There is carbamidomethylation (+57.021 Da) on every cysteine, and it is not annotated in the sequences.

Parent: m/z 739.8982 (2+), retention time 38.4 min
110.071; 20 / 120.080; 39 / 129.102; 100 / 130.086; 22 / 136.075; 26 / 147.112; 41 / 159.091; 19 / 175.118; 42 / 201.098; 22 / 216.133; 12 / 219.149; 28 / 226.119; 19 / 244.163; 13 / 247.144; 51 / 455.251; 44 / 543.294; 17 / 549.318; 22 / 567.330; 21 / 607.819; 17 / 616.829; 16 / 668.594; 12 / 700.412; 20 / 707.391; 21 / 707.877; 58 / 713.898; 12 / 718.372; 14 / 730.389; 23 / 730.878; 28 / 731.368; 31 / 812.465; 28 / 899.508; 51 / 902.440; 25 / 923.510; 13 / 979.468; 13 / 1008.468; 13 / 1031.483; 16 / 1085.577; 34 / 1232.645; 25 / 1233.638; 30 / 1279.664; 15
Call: VFFWSSALTRHK (prob. 0.90)
PTMs: none
Calculated monoisotopic mass: 1477.7830 Da
Precursor mass error: -0.8 ppm
Bond coverage: 5 of 11
Order not shown by the fragments: V1-F2, S6-H11
Fragment annotation: immonium H at 110.071; immonium F at 120.080; y1-H2O at 129.102; y1-NH3 at 130.086; y1 at 147.112; immonium W at 159.091; a2 at 219.149; b2 at 247.144; y9^2 at 543.294; y10-H2O^2 at 607.819; y10^2 at 616.829; y7 at 812.465; y8 at 899.508; y9 at 1085.577; y10 at 1232.645; y10 iso1 at 1233.638

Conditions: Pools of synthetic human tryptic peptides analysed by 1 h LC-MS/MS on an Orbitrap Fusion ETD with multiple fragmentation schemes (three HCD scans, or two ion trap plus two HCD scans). Experimental condition: run type: standard. Which fragmentation method? HCD. No biological sample was used; the peptides were synthesised.